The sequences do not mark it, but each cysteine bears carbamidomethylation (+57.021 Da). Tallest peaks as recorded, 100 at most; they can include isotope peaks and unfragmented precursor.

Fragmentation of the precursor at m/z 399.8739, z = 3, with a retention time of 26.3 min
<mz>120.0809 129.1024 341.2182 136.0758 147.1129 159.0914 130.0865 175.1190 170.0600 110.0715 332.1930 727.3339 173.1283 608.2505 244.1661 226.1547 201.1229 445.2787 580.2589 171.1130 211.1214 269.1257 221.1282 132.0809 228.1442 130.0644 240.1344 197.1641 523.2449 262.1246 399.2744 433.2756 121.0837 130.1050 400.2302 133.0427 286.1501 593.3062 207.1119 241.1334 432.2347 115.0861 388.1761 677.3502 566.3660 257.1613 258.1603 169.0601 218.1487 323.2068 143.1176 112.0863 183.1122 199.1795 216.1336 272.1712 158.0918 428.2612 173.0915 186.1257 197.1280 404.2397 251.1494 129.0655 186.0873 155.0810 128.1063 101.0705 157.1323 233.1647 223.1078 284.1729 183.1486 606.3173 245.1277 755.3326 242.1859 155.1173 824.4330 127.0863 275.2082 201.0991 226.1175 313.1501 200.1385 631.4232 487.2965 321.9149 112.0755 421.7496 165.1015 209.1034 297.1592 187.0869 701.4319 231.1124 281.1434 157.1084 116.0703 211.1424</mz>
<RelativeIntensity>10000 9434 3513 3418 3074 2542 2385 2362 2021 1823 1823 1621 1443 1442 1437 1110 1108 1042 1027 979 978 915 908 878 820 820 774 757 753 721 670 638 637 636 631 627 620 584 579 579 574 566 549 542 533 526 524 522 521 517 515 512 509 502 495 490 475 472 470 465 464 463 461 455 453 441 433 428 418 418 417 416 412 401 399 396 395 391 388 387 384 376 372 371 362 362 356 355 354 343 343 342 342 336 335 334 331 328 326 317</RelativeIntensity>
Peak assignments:
m/z 147.1129: y1
m/z 218.1487: y2
m/z 433.2756: y4
m/z 593.3062: y5
m/z 297.1592: y5++
m/z 281.1434: y7+++
m/z 286.1501: b2
m/z 129.1024: y1-H2O
m/z 130.0865: y1-NH3
m/z 200.1385: y2-H2O
m/z 201.1229: y2-NH3
m/z 258.1603: a2
m/z 120.0809: immonium F
m/z 133.0427: immonium C(cam)
m/z 159.0914: immonium W
m/z 121.0837: immonium F M+1
m/z 130.1050: y1-H2O M+1
Top hit: WVATFCSKAK - 0.99
Calculated mass: 1196.6012 Da
Bonds covered: 6 of 9
Neutral mass: 1196.600 Da
Another precursor seems to contribute: ARCYGFLGQK (3+), giving b2 228.1442, y3 332.1930, b3 388.1761, y4 445.2787, b6 755.3326

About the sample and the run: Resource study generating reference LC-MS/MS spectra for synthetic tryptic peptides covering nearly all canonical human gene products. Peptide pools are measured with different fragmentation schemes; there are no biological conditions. Recorded for this sample: run type: standard. For these spectra the fragmentation method was HCD. The sample consists of synthetic peptides.